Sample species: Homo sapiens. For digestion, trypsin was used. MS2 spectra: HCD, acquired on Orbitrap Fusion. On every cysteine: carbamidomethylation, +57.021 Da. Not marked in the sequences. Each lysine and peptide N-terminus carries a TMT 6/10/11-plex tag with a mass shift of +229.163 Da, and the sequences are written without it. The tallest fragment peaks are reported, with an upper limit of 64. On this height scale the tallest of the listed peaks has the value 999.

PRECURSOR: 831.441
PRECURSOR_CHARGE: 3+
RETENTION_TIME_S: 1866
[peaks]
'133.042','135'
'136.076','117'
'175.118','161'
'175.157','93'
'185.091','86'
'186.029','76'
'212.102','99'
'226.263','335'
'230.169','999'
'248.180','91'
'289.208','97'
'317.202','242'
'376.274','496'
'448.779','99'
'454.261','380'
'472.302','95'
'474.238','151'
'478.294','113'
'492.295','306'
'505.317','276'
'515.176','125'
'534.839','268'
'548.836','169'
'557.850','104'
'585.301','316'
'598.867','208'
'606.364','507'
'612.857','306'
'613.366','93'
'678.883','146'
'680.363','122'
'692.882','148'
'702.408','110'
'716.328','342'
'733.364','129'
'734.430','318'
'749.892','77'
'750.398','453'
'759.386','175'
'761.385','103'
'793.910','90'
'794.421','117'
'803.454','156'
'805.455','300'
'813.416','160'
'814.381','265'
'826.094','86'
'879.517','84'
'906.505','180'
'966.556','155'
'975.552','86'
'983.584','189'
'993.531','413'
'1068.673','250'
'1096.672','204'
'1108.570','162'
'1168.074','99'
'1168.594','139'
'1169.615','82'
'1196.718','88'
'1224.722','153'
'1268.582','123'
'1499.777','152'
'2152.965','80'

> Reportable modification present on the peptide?
The answer is yes: deamidation on N11.

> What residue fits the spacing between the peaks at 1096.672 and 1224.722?
A gap of 128.050 fits glutamine (Q), residue mass 128.059.

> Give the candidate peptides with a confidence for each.
QRPLTASLQCN[+0.9840]STAQTEK
Match confidence: high, 98%

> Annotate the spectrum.
y1 376.274
y2 505.317
y3 606.364
y4 734.430
y5 805.455
y6 906.505
y7 993.531
y8 1108.570
y9 1268.582
b6^2+ 448.779
b7 983.584
b7^2+ 492.295
b8 1096.672
b8^2+ 548.836
b9 1224.722
b9^2+ 612.857
b10^2+ 692.882
b11 1499.777
b11^2+ 750.398
b12^2+ 793.910
b6-17 879.517
b7-17 966.556
a8 1068.673
imm C(cam) 133.042
intact tag 230.169

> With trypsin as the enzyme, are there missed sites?
Missed sites: 0.

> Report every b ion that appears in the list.
b6, b7, b8, b9, b10, b11 and b12.